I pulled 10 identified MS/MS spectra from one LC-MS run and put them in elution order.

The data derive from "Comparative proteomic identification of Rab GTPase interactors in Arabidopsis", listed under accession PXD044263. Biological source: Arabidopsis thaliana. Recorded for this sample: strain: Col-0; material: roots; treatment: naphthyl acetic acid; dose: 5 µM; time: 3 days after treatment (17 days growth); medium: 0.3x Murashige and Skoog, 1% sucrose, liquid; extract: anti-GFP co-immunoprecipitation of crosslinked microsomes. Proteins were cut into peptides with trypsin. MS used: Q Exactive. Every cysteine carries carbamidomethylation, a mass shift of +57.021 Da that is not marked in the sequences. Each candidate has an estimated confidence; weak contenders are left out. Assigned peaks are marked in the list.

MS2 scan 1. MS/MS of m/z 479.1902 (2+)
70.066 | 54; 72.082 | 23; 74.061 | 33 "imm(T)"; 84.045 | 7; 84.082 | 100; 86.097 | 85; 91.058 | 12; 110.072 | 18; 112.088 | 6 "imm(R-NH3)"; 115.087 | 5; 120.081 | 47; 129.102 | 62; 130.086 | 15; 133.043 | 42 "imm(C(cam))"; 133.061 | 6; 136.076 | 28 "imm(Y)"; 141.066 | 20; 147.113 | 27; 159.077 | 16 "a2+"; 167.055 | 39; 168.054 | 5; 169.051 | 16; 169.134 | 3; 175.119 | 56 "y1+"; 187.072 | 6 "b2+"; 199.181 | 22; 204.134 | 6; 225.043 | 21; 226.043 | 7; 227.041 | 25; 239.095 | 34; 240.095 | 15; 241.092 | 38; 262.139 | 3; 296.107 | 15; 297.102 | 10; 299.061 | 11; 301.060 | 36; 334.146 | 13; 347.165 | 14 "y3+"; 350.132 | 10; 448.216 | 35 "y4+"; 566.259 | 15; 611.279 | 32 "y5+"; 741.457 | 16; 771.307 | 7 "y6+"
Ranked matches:
  ADCYTGDR (confidence 0.99)
Error: +0.1 ppm; Explained intensity: 25%

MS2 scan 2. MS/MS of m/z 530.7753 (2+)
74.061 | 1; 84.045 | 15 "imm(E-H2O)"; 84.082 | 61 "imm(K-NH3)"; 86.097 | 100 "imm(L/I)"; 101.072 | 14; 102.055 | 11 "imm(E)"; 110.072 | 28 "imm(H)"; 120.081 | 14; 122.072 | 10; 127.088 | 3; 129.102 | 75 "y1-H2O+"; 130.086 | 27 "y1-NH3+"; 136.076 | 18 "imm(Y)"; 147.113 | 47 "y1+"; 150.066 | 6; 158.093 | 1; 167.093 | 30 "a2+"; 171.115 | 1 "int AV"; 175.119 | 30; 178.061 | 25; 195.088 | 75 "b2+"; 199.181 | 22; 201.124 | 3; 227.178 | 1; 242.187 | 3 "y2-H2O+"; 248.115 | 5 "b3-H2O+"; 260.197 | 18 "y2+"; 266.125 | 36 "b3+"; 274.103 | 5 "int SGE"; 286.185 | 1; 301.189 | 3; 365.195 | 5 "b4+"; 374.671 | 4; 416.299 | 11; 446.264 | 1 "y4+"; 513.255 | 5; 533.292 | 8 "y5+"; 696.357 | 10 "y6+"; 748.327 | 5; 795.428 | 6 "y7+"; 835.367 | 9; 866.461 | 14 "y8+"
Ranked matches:
  GHAVYSGELK (confidence 0.99)
Error: +1.1 ppm; Explained intensity: 78%

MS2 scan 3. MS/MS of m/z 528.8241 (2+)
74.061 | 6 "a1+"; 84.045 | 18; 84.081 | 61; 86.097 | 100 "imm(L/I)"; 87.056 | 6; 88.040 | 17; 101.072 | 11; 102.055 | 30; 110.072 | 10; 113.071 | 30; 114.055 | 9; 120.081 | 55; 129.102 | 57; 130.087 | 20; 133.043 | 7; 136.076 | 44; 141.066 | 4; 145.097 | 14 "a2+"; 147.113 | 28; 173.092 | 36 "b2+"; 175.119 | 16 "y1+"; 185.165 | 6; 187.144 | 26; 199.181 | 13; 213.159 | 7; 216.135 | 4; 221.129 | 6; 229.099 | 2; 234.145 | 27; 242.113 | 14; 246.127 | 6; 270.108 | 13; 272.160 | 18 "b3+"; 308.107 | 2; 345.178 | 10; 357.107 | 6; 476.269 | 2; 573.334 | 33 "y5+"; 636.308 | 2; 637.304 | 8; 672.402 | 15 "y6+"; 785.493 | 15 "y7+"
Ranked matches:
  TAVIVPTTVR (confidence 0.99)
Error: -0.2 ppm; Explained intensity: 31%

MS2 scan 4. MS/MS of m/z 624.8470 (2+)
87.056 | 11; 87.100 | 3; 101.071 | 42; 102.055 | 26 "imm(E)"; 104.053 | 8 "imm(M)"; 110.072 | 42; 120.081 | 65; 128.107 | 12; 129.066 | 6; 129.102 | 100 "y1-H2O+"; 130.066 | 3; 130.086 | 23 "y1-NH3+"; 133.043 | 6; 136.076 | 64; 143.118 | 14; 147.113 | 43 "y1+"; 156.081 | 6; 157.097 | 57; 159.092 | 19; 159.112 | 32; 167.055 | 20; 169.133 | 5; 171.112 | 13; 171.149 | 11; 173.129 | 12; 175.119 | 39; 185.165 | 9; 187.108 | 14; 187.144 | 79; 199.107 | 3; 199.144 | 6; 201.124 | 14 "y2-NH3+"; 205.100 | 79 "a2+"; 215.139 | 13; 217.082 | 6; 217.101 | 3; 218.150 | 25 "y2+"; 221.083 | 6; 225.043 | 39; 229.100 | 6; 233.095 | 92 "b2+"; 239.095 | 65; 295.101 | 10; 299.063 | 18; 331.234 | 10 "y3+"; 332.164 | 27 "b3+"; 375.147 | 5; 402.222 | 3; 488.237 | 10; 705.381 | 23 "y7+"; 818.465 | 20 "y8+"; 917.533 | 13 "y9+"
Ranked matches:
  TMVVISSAELAK (confidence 0.99)
Error: -0.1 ppm; Explained intensity: 39%

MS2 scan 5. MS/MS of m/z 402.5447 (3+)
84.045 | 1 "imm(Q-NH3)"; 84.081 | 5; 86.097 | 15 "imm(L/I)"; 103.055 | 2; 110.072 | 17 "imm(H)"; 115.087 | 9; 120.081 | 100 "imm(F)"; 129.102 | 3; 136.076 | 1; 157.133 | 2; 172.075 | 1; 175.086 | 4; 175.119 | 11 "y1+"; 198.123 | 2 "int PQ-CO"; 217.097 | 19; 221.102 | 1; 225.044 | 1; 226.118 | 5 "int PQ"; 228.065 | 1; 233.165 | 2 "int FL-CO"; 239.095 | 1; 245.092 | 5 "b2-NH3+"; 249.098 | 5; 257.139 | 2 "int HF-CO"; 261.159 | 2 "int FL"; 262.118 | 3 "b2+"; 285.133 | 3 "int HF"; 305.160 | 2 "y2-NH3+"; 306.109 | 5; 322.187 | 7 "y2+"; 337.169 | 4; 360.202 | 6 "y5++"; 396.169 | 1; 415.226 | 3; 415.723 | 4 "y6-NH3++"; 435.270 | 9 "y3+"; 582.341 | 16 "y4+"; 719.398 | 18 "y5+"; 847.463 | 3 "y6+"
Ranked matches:
  FNPQHFLFR (confidence 0.99)
Error: -1.6 ppm; Explained intensity: 77%

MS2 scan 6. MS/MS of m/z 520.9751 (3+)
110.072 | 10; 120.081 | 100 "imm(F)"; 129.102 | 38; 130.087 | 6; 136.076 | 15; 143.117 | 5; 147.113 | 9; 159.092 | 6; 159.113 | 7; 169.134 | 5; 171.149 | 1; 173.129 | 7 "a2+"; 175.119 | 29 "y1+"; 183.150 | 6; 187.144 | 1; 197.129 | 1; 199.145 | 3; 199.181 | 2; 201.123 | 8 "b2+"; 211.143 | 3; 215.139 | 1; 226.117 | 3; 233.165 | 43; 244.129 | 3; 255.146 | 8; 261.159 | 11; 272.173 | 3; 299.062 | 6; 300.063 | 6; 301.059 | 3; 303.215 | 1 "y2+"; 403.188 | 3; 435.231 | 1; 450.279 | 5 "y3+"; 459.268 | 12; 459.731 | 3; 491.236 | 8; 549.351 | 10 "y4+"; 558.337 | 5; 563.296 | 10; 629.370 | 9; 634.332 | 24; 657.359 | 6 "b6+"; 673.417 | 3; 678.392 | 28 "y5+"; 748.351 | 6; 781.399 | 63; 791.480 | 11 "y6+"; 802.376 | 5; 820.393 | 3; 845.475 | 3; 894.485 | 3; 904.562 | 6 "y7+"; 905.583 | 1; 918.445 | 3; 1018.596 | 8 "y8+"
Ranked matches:
  LSVDKNLIEVFKR (confidence 0.99)
Error: -0.0 ppm; Explained intensity: 37%

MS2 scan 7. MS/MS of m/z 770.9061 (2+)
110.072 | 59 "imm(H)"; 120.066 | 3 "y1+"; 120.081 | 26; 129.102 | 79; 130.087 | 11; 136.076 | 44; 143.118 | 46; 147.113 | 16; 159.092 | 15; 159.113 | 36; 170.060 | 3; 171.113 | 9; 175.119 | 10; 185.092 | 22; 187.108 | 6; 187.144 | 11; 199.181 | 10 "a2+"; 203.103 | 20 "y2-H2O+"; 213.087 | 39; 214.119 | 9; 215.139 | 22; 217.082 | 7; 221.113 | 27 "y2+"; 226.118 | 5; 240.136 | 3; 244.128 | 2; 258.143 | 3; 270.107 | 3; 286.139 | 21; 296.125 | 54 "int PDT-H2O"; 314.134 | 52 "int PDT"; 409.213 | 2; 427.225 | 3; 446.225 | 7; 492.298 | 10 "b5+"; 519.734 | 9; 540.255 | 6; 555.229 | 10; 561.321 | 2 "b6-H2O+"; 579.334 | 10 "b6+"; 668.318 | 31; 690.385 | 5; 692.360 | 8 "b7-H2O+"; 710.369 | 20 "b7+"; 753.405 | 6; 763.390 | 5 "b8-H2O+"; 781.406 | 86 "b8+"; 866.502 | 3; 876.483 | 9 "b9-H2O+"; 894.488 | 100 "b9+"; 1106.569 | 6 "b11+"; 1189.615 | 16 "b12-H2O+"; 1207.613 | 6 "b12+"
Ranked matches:
  IIGAHSMALPDTLTT (confidence 0.98)
Error: +0.6 ppm; Explained intensity: 49%

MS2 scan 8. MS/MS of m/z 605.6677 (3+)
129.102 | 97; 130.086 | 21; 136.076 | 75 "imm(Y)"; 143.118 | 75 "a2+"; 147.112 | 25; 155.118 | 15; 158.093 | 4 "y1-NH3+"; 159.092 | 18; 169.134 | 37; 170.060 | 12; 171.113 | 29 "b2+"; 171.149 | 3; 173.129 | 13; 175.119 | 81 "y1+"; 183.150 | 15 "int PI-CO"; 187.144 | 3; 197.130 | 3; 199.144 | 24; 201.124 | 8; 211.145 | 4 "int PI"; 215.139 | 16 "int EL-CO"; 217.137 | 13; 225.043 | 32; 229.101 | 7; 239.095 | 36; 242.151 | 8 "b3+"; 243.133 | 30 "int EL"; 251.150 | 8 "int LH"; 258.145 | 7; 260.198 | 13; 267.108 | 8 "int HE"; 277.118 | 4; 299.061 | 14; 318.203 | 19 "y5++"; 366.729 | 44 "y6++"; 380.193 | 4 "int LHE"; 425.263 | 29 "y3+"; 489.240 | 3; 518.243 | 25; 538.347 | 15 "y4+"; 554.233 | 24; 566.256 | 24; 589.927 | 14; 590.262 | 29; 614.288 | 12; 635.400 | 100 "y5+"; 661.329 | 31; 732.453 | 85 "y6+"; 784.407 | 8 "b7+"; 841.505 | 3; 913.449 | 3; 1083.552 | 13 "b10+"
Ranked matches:
  GLAYLHELADPPIIHR (confidence 0.99)
Error: -1.4 ppm; Explained intensity: 54%

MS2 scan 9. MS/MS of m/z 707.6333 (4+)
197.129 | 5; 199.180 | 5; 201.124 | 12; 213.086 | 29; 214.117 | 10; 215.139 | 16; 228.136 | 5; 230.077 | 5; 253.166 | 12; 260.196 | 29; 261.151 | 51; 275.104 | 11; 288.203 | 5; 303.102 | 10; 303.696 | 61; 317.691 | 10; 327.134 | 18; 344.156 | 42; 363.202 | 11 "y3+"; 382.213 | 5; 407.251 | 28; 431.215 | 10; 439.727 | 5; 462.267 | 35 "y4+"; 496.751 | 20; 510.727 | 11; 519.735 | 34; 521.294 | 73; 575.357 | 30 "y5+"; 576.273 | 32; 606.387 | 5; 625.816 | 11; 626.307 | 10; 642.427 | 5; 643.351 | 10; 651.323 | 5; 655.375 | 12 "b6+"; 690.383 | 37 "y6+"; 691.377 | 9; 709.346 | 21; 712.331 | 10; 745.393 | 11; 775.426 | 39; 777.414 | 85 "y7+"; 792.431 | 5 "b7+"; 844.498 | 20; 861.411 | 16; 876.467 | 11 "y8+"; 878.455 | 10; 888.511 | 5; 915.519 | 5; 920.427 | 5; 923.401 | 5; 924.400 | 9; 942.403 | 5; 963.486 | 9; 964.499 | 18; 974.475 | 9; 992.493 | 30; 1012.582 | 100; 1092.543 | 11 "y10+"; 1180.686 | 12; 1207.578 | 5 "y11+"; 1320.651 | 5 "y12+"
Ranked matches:
  KANLLDHHSIKHILDESVSDIVTSR (confidence 0.90)
Error: +1.9 ppm; Explained intensity: 21%

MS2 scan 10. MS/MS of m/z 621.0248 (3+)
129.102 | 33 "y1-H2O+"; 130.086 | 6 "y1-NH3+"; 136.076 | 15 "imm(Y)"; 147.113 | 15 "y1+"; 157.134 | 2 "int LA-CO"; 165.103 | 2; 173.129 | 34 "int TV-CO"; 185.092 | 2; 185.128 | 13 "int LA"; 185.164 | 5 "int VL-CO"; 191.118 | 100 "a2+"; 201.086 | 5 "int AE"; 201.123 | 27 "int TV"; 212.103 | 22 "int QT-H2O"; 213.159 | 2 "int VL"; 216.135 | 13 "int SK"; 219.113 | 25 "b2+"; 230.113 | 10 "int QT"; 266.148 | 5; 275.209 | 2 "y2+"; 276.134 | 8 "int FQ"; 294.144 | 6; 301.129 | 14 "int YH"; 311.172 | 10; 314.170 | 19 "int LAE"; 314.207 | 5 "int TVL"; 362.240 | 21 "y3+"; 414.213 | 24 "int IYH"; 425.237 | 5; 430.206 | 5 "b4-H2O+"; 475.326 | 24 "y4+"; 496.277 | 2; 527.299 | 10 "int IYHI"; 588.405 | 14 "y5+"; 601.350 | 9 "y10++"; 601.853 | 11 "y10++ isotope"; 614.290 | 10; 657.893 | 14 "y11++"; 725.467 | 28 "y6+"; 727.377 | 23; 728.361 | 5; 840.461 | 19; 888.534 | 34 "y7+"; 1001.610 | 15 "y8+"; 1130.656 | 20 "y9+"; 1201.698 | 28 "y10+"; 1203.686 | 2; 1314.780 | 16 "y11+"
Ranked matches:
  AFQTVLAEIYHIISKK (confidence 0.99)
Error: +0.9 ppm; Explained intensity: 88%